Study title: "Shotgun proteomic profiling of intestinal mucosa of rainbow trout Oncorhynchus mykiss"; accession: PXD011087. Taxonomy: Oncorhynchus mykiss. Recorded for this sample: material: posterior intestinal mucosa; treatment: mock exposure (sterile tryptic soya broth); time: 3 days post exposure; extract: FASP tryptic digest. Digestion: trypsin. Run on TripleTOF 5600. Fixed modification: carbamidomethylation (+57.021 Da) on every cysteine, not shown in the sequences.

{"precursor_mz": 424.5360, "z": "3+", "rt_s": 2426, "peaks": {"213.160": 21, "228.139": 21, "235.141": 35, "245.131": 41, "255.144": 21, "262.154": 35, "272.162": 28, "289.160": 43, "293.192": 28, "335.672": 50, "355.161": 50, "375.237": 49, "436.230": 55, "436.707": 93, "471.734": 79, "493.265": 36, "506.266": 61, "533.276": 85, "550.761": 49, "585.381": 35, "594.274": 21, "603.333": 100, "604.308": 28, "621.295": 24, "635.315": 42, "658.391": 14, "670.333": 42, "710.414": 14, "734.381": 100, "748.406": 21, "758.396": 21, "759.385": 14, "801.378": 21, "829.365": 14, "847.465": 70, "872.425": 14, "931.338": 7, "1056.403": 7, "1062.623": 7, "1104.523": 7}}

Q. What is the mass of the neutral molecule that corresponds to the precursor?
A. Take the m/z, subtract 1.00728, multiply what remains by 3, and you get 1270.586 Da.

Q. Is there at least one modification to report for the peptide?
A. No, none to report.

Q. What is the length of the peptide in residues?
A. 11 residues long.

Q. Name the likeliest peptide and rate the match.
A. GNDIAMHFNPR
Posterior probability: 0.99

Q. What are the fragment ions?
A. 255.144 = y_2-NH3; 335.672 = y_5++; 436.707 = y_7++; 533.276 = y_4; 550.761 = y_9++; 670.333 = y_5; 801.378 = y_6; 872.425 = y_7

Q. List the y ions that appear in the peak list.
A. y4, y5, y6, y7 and y9.